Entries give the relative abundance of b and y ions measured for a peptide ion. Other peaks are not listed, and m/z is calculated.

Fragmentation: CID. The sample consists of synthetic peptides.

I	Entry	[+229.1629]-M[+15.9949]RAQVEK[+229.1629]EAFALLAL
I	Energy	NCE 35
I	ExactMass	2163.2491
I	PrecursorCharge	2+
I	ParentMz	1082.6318
Product m/z	I(rel)	label
659.389	2	b7(2+)
718.450	2	y7
723.911	4	b8(2+)
759.429	8	b9(2+)
831.471	1	b5
832.963	18	b10(2+)
868.482	51	b11(2+)
894.533	20	y14(2+)
925.024	45	b12(2+)
960.513	11	b6
981.566	100	b13(2+)
1017.085	92	b14(2+)
1204.750	9	y9
1317.771	1	b7
1333.793	1	y10
1446.814	1	b8
1631.957	1	y13

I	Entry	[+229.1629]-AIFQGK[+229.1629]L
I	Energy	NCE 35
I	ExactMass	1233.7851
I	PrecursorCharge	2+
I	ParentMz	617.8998
Product m/z	I(rel)	label
301.207	43	b1
414.291	41	b2
489.360	9	y2
546.381	39	y3
552.352	48	b6(2+)
561.360	100	b3
674.440	28	y4
689.418	26	b4
746.440	8	b5
821.508	72	y5
934.592	49	y6

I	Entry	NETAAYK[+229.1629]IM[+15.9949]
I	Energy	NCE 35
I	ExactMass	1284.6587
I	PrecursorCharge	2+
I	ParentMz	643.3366
Product m/z	I(rel)	label
244.093	13	b2
279.137	26	y2
345.140	10	b3
400.233	6	y4(2+)
416.178	8	b4
435.751	6	y5(2+)
471.270	10	y6(2+)
487.215	24	b5
504.272	26	b7(2+)
521.794	53	y7(2+)
560.814	100	b8(2+)
586.315	6	y8(2+)
636.395	47	y3
650.278	3	b6
799.459	78	y4
870.496	52	y5
941.533	30	y6
1007.536	54	b7
1042.580	16	y7
1120.620	28	b8

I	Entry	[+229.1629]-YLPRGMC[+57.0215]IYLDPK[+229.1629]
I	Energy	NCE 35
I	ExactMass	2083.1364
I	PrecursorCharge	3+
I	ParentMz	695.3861
Product m/z	I(rel)	label
376.276	3	y1
393.234	1	b1
473.328	41	y2
474.270	6	b6(2+)
506.318	2	b2
554.286	1	b7(2+)
588.355	1	y3
603.370	2	b3
610.828	1	b8(2+)
663.343	2	y9(2+)
748.901	2	b10(2+)
806.415	100	b11(2+)
846.462	2	y12(2+)
864.503	1	y5
1611.823	1	b11

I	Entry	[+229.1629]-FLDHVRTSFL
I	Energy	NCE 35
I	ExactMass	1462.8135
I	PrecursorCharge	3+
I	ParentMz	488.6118
Product m/z	I(rel)	label
279.170	3	y2
371.708	20	b4(2+)
377.239	1	b1
421.242	3	b5(2+)
430.243	20	y7(2+)
467.250	4	y4
499.293	3	b6(2+)
549.817	2	b7(2+)
593.333	25	b8(2+)
605.350	20	b3
623.351	11	y5
666.867	100	b9(2+)
722.420	11	y6
742.409	2	b4

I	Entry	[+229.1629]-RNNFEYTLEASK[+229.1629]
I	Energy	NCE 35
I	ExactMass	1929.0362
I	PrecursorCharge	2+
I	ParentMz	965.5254
Product m/z	I(rel)	label
376.276	35	y1
386.271	9	b1
463.308	40	y2
500.314	5	b2
527.269	3	b6(2+)
534.345	100	y3
577.793	5	b7(2+)
585.316	3	y8(2+)
614.357	13	b3
634.335	6	b8(2+)
663.387	36	y4
698.857	19	b9(2+)
734.375	18	b10(2+)
761.426	16	b4
772.893	3	y11(2+)
776.472	21	y5
777.891	19	b11(2+)
877.519	57	y6
890.468	87	b5
1040.583	79	y7
1053.531	17	b6
1154.579	9	b7
1169.625	12	y8
1267.663	19	b8
1316.694	17	y9
1396.706	65	b9
1430.736	5	y10
1467.743	16	b10
1544.779	16	y11
1554.775	13	b11

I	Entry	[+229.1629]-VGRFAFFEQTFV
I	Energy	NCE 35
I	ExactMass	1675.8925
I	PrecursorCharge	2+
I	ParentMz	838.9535
Product m/z	I(rel)	label
265.155	2	y2
329.239	4	b1
386.260	2	b2
454.271	2	b6(2+)
494.261	3	y4
527.805	5	b7(2+)
542.361	5	b3
592.327	44	b8(2+)
623.304	6	y5
646.327	3	y10(2+)
656.356	73	b9(2+)
674.838	3	y11(2+)
689.430	10	b4
706.880	83	b10(2+)
760.467	10	b5
770.372	1	y6
780.414	100	b11(2+)
907.535	13	b6
1054.604	16	b7
1183.646	21	b8
1291.647	2	y10
1311.705	14	b9
1348.668	13	y11
1412.752	9	b10

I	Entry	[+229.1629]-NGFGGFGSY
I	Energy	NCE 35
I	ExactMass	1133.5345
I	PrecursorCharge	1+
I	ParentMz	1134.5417
Product m/z	I(rel)	label
344.213	13	b1
401.235	16	b2
548.303	45	b3
587.246	2	y6
605.324	32	b4
662.346	51	b5
734.314	1	y7
791.336	6	y8
809.414	86	b6
866.436	65	b7
953.468	100	b8